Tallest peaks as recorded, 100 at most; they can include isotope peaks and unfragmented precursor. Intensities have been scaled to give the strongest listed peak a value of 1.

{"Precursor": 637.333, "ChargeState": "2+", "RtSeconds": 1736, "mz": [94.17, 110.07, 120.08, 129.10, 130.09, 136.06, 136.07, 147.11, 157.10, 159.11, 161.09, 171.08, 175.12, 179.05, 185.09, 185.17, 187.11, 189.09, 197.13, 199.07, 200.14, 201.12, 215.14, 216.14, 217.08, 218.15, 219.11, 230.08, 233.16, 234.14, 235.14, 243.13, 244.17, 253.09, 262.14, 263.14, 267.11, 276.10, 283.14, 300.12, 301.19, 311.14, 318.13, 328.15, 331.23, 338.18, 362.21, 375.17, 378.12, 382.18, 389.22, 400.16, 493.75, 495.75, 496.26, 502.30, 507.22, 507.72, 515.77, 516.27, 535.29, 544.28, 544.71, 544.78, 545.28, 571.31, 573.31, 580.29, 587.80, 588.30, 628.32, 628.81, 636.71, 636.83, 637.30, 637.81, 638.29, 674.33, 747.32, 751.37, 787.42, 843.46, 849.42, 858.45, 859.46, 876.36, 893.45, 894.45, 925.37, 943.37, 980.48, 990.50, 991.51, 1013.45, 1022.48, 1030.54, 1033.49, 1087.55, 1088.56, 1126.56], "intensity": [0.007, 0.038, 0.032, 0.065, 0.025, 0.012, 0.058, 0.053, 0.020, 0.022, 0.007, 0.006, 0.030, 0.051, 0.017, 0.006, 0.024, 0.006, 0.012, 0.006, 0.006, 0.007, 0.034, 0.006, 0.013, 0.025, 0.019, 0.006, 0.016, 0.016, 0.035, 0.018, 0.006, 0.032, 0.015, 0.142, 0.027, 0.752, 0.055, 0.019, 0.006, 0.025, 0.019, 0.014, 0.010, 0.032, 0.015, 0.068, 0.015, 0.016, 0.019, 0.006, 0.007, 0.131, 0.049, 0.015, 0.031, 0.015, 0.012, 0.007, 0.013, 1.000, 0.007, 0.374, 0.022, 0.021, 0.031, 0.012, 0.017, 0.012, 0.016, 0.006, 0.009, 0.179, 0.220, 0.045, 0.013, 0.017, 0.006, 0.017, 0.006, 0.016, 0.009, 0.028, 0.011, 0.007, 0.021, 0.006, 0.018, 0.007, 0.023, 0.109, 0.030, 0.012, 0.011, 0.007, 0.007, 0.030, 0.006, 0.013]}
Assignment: VSPPGC(cam)LTSVTR
ID confidence: good
Could also be: none in contention
Molecular formula: C53H92N16O18S
Matched intensity: 45%
Order not fixed by the main ion series: G5-T11
Ions assigned: int. SP-CO = 157.10 | a2 = 159.11 | int. TS-CO = 161.09 | int. TS-H2O = 171.08 | y1 = 175.12 | int. SP = 185.09 | b2 = 187.11 | int. TS = 189.09 | int. LT-H2O = 197.13 | int. VT = 201.12 | int. LT = 215.14 | int. C(cam)LT = 375.17 | y9^2 = 495.75 | y9^2+i = 496.26 | y10^2 = 544.28 | y10^2+i = 544.78 | y10^2+2i = 545.28 | y11^2 = 587.80 | y11^2+i = 588.30 | precursor-H2O^2 = 628.32 | y8 = 893.45 | y8+i = 894.45 | b10-H2O = 980.48 | y9 = 990.50 | y9+i = 991.51 | y10 = 1087.55 | y10+i = 1088.56

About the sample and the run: The specimen is from Psylliodes chrysocephalus. Recorded for this sample: material: whole body, adult females (pool of 4). Digest: trypsin. Instrument: Q Exactive; fragmentation: HCD.